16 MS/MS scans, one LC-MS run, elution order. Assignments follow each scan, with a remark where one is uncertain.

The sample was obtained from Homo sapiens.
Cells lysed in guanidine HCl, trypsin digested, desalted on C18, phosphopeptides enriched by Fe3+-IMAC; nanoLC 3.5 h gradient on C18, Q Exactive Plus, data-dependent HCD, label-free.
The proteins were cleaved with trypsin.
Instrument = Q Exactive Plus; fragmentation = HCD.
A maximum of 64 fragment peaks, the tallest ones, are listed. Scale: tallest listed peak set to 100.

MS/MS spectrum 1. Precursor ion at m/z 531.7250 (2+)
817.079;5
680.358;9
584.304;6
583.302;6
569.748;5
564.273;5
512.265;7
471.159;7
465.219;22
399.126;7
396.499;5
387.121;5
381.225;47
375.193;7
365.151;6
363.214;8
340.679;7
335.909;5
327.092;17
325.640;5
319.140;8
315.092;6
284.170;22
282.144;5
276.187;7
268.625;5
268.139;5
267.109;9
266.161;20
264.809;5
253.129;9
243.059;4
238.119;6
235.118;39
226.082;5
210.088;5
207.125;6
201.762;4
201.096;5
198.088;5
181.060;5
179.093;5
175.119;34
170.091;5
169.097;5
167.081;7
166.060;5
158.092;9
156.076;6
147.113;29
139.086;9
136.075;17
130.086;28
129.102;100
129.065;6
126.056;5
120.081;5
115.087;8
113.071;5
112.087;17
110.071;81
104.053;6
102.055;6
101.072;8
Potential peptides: {"QSS[Phospho]PAMPHK": "85%", "QS[Phospho]SPAMPHK": "10%"}
Same sequence; the site is what is uncertain.
Modifications: phosphorylation on S3
Identified fragments (top candidate):
101.072 a1
104.053 imm. M
110.071 imm. H
129.102 y1-H2O
130.086 y1-NH3
147.113 y1
198.088 b2-H2O
266.161 y2-H2O
284.170 y2
340.679 y6²⁺
363.214 y3-H2O
375.193 y7-H3PO4²⁺
381.225 y3
512.265 y4
583.302 y5
680.358 y6

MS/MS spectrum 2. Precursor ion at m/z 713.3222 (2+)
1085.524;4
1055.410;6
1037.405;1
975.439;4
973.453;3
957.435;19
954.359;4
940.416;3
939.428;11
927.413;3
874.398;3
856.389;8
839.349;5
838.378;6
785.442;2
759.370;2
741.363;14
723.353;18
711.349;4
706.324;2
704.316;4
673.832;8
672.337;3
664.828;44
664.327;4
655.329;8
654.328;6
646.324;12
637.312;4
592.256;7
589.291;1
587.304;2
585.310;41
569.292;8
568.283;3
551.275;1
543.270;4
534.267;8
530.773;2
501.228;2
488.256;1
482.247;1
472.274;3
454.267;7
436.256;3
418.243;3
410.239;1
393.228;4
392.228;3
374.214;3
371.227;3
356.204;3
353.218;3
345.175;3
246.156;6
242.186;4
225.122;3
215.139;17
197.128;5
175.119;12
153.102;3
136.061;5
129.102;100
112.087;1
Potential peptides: {"ELKTDSS[Phospho]PNQAR": "60%", "ELKTDS[Phospho]SPNQAR": "35%"}
Same sequence; the site is what is uncertain.
Identified fragments (top candidate):
112.087 imm. R-NH3
175.119 y1
215.139 a2
225.122 b2-H2O
242.186 int(LK)
246.156 y2
345.175 int(KTD)
353.218 b3-H2O
356.204 y3-H2O
371.227 b3
374.214 y3
454.267 b4-H2O
472.274 b4
488.256 y4
543.270 y10-H3PO4²⁺
568.283 y5-NH3
569.292 b5-H2O
585.310 y5
587.304 b5
592.256 y10²⁺
654.328 y6-H3PO4
664.327 precursor-H3PO4²⁺
704.316 precursor-H2O²⁺
741.363 y7-H3PO4
839.349 y7
856.389 y8-H3PO4
954.359 y8
957.435 y9-H3PO4
1037.405 y9-H2O
1055.410 y9
1085.524 y10-H3PO4

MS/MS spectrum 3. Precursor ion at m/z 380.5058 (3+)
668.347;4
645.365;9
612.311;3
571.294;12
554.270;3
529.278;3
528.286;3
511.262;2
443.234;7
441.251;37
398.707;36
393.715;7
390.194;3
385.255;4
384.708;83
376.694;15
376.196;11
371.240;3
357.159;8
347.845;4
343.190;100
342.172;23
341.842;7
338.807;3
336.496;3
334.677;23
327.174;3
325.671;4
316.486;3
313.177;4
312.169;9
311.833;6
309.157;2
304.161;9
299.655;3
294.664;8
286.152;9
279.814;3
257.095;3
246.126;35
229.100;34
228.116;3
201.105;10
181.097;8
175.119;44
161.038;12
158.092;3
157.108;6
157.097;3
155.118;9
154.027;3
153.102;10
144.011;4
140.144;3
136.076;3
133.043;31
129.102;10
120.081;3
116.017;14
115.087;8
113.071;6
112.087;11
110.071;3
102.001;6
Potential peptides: {"C[Carbamidomethyl]LT[Phospho]PQRER": "99%"}
Modifications: carbamidomethylation on C1 and phosphorylation on T3
Identified fragments:
112.087 imm. R-NH3
133.043 a1
157.108 y1-H2O
158.092 y1-NH3
175.119 y1
246.126 a2
286.152 y2-H2O
294.664 y4²⁺
304.161 y2
334.677 y5-NH3²⁺
343.190 y5²⁺
347.845 precursor-H3PO4³⁺
357.159 b3-H3PO4
384.708 y6-H3PO4²⁺
441.251 y7-H3PO4²⁺
443.234 y3-NH3
511.262 int(PQRE)
571.294 y4-NH3
668.347 y5-NH3

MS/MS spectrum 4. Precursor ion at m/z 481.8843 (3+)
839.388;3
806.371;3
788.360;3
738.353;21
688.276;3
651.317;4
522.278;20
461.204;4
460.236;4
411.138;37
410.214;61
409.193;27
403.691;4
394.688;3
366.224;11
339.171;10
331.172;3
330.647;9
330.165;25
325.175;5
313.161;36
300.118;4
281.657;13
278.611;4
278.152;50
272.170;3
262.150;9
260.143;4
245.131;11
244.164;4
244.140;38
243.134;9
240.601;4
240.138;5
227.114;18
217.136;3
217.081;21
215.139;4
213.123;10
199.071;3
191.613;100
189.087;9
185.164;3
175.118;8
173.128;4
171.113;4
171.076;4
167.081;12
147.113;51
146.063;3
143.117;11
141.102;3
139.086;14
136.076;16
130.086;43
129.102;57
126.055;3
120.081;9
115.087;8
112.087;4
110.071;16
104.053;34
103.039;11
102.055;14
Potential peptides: {"SRS[Phospho]PPTSELMMK": "98%"}
Modifications: phosphorylation on S3
Identified fragments:
102.055 imm. E
104.053 imm. M
112.087 imm. R-NH3
129.102 y1-H2O
130.086 y1-NH3
147.113 y1
171.076 int(TS-H2O)
189.087 int(TS)
199.071 int(SE-H2O)
215.139 int(EL-CO)
217.081 int(SE)
217.136 int(LM-CO)
227.114 b2-NH3
243.134 int(EL)
244.140 b2
245.131 int(LM)
260.143 y2-H2O
278.152 y2
313.161 b3-H3PO4
330.165 int(SEL)
409.193 y3
410.214 b4-H3PO4
411.138 b3
461.204 int(SELM)
522.278 y4
651.317 y5
688.276 b6-H2O
738.353 y6
839.388 y7

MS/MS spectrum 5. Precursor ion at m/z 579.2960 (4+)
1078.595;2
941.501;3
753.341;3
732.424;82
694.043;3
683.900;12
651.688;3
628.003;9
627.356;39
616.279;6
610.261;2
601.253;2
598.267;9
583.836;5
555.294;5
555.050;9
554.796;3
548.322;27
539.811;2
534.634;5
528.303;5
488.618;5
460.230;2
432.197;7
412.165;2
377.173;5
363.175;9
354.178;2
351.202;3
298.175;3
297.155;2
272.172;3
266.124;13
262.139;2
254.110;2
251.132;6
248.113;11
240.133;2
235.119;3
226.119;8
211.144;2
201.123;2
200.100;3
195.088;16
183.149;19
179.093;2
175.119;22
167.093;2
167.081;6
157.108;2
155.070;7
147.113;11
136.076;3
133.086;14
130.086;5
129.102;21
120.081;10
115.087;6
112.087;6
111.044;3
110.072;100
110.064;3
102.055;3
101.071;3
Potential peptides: {"HGAPS[Phospho]PSHPISAPQAAAAAALRR": "90%", "HGAPSPS[Phospho]HPISAPQAAAAAALRR": "10%"}
Same sequence; the site is what is uncertain.
Modifications: phosphorylation on S5
Identified fragments (top candidate):
101.071 imm. Q
110.072 imm. H
112.087 imm. R-NH3
157.108 y1-H2O
167.093 a2
175.119 y1
183.149 int(PI-CO)
195.088 b2
201.123 int(IS)
211.144 int(PI)
226.119 int(PQ)
235.119 int(HP)
248.113 b3-H2O
266.124 b3
297.155 int(APQ)
298.175 int(PIS)
363.175 b4
377.173 b8-H3PO4²⁺
432.197 b5-H3PO4
488.618 y15³⁺
539.811 y11-NH3²⁺
548.322 y11²⁺
554.796 precursor-H3PO4⁴⁺
583.836 y12²⁺
601.253 b12-H2O²⁺
610.261 b12²⁺
616.279 b7-H3PO4
627.356 y13²⁺
683.900 y14²⁺
732.424 y15²⁺
753.341 b8-H3PO4

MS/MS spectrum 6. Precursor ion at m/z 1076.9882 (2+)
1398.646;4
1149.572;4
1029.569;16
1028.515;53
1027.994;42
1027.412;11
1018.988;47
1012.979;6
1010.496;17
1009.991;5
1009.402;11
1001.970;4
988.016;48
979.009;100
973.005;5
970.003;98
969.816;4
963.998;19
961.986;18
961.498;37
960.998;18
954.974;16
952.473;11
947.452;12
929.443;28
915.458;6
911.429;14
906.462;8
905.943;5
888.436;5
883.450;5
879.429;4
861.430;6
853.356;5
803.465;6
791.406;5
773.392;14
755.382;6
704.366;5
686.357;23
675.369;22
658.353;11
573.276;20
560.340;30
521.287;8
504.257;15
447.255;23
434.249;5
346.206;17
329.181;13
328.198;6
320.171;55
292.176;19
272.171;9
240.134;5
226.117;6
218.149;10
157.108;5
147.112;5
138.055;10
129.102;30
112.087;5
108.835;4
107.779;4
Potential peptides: {"RYPSSISS[Phospho]S[Phospho]PQKDLTQAK": "65%", "RYPSSIS[Phospho]SS[Phospho]PQKDLTQAK": "10%", "RYPSSIS[Phospho]S[Phospho]SPQKDLTQAK": "10%", "RYPSS[Phospho]ISSS[Phospho]PQKDLTQAK": "5%"}
Same sequence; the site is what is uncertain.
Identified fragments (top candidate):
112.087 imm. R-NH3
129.102 y1-H2O
147.112 y1
218.149 y2
292.176 a2
320.171 b2
328.198 y3-H2O
329.181 y3-NH3
346.206 y3
447.255 y4
504.257 b4
560.340 y5
573.276 b5-H2O
675.369 y6
686.357 b6-H2O
704.366 b6
773.392 b7-H2O
791.406 b7
803.465 y7
1027.412 b9-H3PO4
1027.994 precursor-H3PO4²⁺

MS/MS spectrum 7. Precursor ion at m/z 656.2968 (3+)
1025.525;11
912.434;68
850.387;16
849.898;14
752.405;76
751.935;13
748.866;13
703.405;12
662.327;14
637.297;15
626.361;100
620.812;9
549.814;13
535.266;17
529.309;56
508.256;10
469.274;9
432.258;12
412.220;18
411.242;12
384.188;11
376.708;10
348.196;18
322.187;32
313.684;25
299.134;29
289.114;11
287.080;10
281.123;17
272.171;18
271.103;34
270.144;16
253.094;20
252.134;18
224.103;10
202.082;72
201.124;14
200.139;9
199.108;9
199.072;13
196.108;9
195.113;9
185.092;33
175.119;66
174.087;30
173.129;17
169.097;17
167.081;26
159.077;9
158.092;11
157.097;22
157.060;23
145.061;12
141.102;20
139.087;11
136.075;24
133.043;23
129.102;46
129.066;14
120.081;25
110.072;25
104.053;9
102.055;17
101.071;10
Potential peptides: {"NSSLGSPSNLC[Carbamidomethyl]GS[Phospho]PPGSIR": "99%"}
Modifications: carbamidomethylation on C11 and phosphorylation on S13
Identified fragments:
133.043 imm. C(cam)
145.061 int(GS)
157.097 int(SP-CO)
158.092 y1-NH3
167.081 int(SP-H2O)
173.129 int(SL-CO)
174.087 a2
175.119 y1
185.092 int(SP)
195.113 int(PP)
201.124 int(SL)
202.082 b2
252.134 int(PPG)
271.103 b3-H2O
281.123 int(PSN-H2O)
289.114 b3
299.134 int(PSN)
313.684 y6²⁺
348.196 y7-H3PO4²⁺
376.708 y8-H3PO4²⁺
384.188 b4-H2O
412.220 int(PSNL)
432.258 y4
529.309 y5
626.361 y6
662.327 y13-H3PO4²⁺
752.405 y8-H3PO4
850.387 y8
912.434 y9-H3PO4
1025.525 y10-H3PO4

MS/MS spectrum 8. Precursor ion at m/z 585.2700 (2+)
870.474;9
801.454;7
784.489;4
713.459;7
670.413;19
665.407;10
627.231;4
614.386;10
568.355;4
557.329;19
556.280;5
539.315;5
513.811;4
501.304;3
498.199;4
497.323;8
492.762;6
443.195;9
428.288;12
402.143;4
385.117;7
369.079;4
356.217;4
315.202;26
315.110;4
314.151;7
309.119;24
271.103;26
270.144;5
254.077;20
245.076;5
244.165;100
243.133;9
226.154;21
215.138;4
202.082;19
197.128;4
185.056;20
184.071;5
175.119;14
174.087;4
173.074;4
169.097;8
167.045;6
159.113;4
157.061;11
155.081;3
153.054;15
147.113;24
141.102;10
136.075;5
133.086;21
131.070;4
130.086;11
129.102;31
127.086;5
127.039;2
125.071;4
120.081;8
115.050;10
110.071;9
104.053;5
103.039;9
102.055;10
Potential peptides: {"SNS[Phospho]MLELAPK": "99%"}
Modifications: phosphorylation on S3
Identified fragments:
102.055 imm. E
104.053 imm. M
129.102 y1-H2O
130.086 y1-NH3
141.102 int(AP-CO)
147.113 y1
169.097 int(AP)
174.087 a2
184.071 b2-H2O
185.056 b2-NH3
202.082 b2
215.138 int(LE-CO)
226.154 y2-H2O
243.133 int(LE)
244.165 y2
271.103 b3-H3PO4
315.202 y3
356.217 int(LEL)
369.079 b3
402.143 b4-H3PO4
428.288 y4
492.762 y9-H3PO4²⁺
539.315 y5-H2O
557.329 y5
670.413 y6
801.454 y7
870.474 y8-H3PO4

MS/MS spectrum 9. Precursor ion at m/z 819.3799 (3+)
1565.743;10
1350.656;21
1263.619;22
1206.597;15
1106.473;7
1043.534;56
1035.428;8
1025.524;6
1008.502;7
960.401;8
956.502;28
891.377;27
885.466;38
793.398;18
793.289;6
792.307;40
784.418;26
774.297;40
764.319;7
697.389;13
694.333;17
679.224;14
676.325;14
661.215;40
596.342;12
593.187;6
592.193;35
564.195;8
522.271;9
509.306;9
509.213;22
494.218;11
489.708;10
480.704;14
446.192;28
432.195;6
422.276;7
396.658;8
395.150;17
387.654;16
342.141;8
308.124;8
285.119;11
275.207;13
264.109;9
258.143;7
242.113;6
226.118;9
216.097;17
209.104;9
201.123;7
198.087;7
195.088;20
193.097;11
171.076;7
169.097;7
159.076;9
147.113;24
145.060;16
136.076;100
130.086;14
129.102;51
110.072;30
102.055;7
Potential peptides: {"HGS[Phospho]MVSLVSGASGYSATSTSSFKK": "99%"}
Modifications: phosphorylation on S3
Identified fragments:
110.072 imm. H
129.102 y1-H2O
130.086 y1-NH3
136.076 imm. Y
145.060 int(SG)
147.113 y1
159.076 int(AS)
195.088 b2
198.087 int(SGA-H2O)
201.123 int(SL)
216.097 int(SGA)
264.109 b3-H3PO4
275.207 y2
308.124 int(SGY)
387.654 b7-H2O²⁺
395.150 b4-H3PO4
396.658 b7²⁺
422.276 y3
446.192 b8²⁺
480.704 b9-H2O²⁺
489.708 b9²⁺
494.218 b5-H3PO4
509.213 b10-H2O²⁺
509.306 y4
522.271 y10²⁺
564.195 a5
592.193 b5
596.342 y5
661.215 b6-H2O
679.224 b6
694.333 b7-H3PO4
697.389 y6
764.319 a7
774.297 b7-H2O
784.418 y7
792.307 b7
793.398 b8-H3PO4
885.466 y8
891.377 b8
956.502 y9
960.401 b9-H2O
1025.524 y10-H2O
1035.428 b10
1043.534 y10
1106.473 b11
1206.597 y11
1263.619 y12
1350.656 y13
1565.743 y16

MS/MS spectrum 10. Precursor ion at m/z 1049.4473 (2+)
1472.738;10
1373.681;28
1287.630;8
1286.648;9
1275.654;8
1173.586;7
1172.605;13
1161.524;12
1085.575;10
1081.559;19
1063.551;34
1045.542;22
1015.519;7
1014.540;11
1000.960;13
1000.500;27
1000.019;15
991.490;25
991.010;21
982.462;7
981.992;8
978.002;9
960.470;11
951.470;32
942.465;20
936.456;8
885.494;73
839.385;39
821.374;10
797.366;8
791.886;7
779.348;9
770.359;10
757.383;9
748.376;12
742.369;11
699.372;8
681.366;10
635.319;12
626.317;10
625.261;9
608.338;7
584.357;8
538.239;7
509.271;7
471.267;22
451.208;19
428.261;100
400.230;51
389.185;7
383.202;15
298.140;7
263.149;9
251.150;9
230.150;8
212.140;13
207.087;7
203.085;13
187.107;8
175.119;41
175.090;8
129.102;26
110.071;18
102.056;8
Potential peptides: {"AMVSPFHS[Phospho]PPSTPSS[Phospho]PGVR": "60%", "AMVSPFHS[Phospho]PPST[Phospho]PSSPGVR": "15%", "AMVSPFHS[Phospho]PPS[Phospho]TPSSPGVR": "10%"}
Same sequence; the site is what is uncertain.
Identified fragments (top candidate):
110.071 imm. H
175.090 a2
175.119 y1
203.085 b2
389.185 b4
428.261 y4
681.366 y7-H3PO4
742.369 a7
770.359 b7
779.348 y7
839.385 b8-H3PO4
1063.551 y11-H3PO4
1161.524 y11

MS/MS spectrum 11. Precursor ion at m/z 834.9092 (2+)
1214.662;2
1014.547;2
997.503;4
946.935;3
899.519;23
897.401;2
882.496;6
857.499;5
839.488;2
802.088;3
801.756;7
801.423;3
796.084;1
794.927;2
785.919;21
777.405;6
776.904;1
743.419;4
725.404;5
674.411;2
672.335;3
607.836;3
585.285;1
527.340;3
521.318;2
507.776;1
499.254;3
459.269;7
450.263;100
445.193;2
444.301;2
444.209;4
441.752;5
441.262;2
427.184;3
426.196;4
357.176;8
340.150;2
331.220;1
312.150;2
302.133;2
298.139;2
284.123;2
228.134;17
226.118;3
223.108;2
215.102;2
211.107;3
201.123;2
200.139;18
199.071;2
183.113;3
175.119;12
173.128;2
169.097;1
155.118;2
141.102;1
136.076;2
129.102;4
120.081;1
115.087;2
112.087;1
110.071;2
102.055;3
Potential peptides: {"NLESIDPQFT[Phospho]IRR": "99%"}
Modifications: phosphorylation on T10
Identified fragments:
102.055 imm. E
112.087 imm. R-NH3
120.081 imm. F
173.128 int(SI-CO)
175.119 y1
183.113 int(SI-H2O)
200.139 a2
201.123 int(SI)
211.107 b2-NH3
226.118 int(PQ)
228.134 b2
331.220 y2
340.150 b3-NH3
357.176 b3
426.196 b4-H2O
427.184 b4-NH3
444.209 b4
444.301 y3
445.193 int(ESID)
450.263 y7-H3PO4²⁺
499.254 y7²⁺
507.776 y8-H3PO4²⁺
527.340 y4-H3PO4
607.836 y10-H3PO4²⁺
674.411 y5-H3PO4
785.919 precursor-H3PO4²⁺
899.519 y7-H3PO4
997.503 y7
1014.547 y8-H3PO4
1214.662 y10-H3PO4

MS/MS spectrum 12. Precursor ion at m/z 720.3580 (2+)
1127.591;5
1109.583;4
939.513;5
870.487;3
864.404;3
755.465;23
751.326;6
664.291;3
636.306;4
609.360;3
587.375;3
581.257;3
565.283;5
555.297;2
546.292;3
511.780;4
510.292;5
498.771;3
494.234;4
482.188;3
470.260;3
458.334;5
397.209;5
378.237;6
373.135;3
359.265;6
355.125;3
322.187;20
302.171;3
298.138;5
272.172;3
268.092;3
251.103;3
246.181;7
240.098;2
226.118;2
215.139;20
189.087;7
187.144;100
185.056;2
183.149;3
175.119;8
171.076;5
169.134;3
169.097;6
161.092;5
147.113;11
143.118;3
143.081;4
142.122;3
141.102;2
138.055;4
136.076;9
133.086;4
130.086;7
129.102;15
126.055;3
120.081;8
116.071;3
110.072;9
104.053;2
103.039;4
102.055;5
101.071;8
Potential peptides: {"TISTS[Phospho]DPAEVLVK": "95%"}
Modifications: phosphorylation on S5
Identified fragments:
102.055 imm. E
129.102 y1-H2O
130.086 y1-NH3
141.102 int(PA-CO)
147.113 y1
161.092 int(ST-CO)
169.097 int(PA)
171.076 int(ST-H2O)
187.144 a2
189.087 int(ST)
215.139 b2
246.181 y2
298.138 int(PAE)
302.171 b3
359.265 y3
378.237 y7²⁺
397.209 int(PAEV)
458.334 y4
470.260 y9-H3PO4²⁺
510.292 int(PAEVL)
587.375 y5
609.360 int(PAEVLV)
755.465 y7
870.487 y8
939.513 y9-H3PO4
1127.591 y11-H3PO4

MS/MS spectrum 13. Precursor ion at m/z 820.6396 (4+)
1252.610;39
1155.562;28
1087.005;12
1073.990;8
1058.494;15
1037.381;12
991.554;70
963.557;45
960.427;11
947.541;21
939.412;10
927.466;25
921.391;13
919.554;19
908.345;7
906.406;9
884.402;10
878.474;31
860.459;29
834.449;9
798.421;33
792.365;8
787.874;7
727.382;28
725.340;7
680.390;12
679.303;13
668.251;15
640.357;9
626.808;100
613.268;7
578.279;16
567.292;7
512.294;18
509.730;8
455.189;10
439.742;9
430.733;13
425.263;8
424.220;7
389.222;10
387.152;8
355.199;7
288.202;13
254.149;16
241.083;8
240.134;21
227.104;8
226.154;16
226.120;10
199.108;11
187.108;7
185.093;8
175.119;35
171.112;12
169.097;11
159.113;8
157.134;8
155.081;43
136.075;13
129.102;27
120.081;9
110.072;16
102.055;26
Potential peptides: {"TPPRDLPTIPGVTS[Phospho]PSSDEPPMEASQSHLR": "85%", "TPPRDLPTIPGVT[Phospho]SPSSDEPPMEASQSHLR": "15%"}
Same sequence; the site is what is uncertain.
Modifications: phosphorylation on S14
Identified fragments (top candidate):
102.055 imm. E
110.072 imm. H
155.081 int(PG)
171.112 a2
175.119 y1
185.093 int(PS)
199.108 b2
227.104 int(EP)
254.149 int(PGV)
288.202 y2
355.199 int(PGVT)
387.152 int(PSSD)
389.222 b7²⁺
425.263 y3
430.733 b8-H2O²⁺
439.742 b8²⁺
512.294 y4
567.292 b5
578.279 y10²⁺
613.268 int(PPMEAS)
626.808 y11²⁺
640.357 y5
727.382 y6
792.365 y14²⁺
798.421 y7
860.459 b8-H2O
878.474 b8
884.402 y16²⁺
927.466 y8
963.557 a9
991.554 b9
1058.494 y9
1155.562 y10
1252.610 y11

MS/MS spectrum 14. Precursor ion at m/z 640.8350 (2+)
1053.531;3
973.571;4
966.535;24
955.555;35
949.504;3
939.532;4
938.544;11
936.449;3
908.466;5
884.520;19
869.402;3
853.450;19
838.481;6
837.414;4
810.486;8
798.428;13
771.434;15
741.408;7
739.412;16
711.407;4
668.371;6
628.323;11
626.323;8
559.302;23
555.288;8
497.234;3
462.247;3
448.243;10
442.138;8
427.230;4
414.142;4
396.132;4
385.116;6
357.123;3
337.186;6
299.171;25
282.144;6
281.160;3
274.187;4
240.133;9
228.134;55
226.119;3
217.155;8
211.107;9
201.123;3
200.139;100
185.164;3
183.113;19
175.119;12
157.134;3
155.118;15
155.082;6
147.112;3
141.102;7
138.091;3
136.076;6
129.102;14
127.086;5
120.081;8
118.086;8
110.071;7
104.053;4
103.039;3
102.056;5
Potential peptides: {"NLALSRES[Phospho]LVV": "95%", "NLALS[Phospho]RESLVV": "5%"}
Same sequence; the site is what is uncertain.
Modifications: phosphorylation on S8
Identified fragments (top candidate):
102.056 imm. E
118.086 y1
183.113 int(LS-H2O)
200.139 a2
201.123 int(LS)
211.107 b2-NH3
217.155 y2
228.134 b2
281.160 b3-H2O
282.144 b3-NH3
299.171 b3
427.230 b8-H3PO4²⁺
497.234 y4
771.434 y7-H3PO4
853.450 b8-H3PO4
869.402 y7
884.520 y8-H3PO4
955.555 y9-H3PO4
966.535 b9-H3PO4
1053.531 y9

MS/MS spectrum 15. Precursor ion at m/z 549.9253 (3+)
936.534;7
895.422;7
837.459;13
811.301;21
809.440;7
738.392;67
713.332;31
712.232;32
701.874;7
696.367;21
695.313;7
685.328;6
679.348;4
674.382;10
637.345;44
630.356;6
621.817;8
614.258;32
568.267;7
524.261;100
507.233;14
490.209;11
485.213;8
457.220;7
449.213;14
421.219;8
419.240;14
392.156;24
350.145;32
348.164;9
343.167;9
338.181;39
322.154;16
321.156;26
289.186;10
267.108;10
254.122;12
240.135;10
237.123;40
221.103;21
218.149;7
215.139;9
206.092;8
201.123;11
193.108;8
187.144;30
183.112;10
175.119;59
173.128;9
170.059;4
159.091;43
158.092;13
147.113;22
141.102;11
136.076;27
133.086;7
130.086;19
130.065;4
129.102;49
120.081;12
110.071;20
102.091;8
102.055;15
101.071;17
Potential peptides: {"TYT[Phospho]HEVVTLWYR": "75%", "T[Phospho]YTHEVVTLWYR": "25%"}
Same sequence; the site is what is uncertain.
Identified fragments (top candidate):
102.055 imm. E
110.071 imm. H
136.076 imm. Y
158.092 y1-NH3
159.091 imm. W
173.128 int(VT-CO)
175.119 y1
183.112 int(VT-H2O)
187.144 int(TL-CO)
201.123 int(VT)
215.139 int(TL)
237.123 a2
254.122 y3-NH3²⁺
267.108 int(HE)
321.156 y2-NH3
338.181 y2
457.220 b8-H3PO4²⁺
485.213 b4-H3PO4
507.233 y3-NH3
524.261 y3
614.258 b5-H3PO4
637.345 y4
712.232 b5
738.392 y5
811.301 b6
837.459 y6
936.534 y7

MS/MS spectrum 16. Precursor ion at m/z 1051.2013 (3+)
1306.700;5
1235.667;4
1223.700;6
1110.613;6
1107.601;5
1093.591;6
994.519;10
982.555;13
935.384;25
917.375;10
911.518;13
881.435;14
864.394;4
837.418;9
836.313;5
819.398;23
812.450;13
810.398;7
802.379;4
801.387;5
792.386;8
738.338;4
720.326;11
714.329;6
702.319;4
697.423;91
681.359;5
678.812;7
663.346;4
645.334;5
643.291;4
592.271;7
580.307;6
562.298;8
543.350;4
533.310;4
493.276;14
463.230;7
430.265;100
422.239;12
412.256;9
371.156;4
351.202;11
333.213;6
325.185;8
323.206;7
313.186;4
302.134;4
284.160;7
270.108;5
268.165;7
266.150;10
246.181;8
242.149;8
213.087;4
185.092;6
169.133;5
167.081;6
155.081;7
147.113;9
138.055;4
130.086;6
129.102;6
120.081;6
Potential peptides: {"EGASS[Phospho]PVQVPGPVAASTEALLQAVDPGLPSVK": "70%", "EGAS[Phospho]SPVQVPGPVAASTEALLQAVDPGLPSVK": "20%"}
Same sequence; the site is what is uncertain.
Identified fragments (top candidate):
129.102 y1-H2O
130.086 y1-NH3
147.113 y1
155.081 int(PG)
167.081 int(PS-H2O)
185.092 int(PS)
213.087 int(DP)
242.149 int(LQ)
246.181 y2
266.150 int(PSV-H2O)
268.165 int(PVA)
270.108 int(DPG)
284.160 int(PSV)
302.134 int(TEA)
313.186 int(LQA)
325.185 int(PVQ)
333.213 y3
351.202 int(VPGP)
412.256 y4-H2O
422.239 int(PGPVA)
430.265 y4
493.276 int(PGPVAA)
543.350 y5
697.423 y7
738.338 b8-H3PO4
812.450 y8
836.313 b8
911.518 y9
917.375 b9-H2O
935.384 b9
982.555 y10
1093.591 y11-NH3
1110.613 y11
1223.700 y12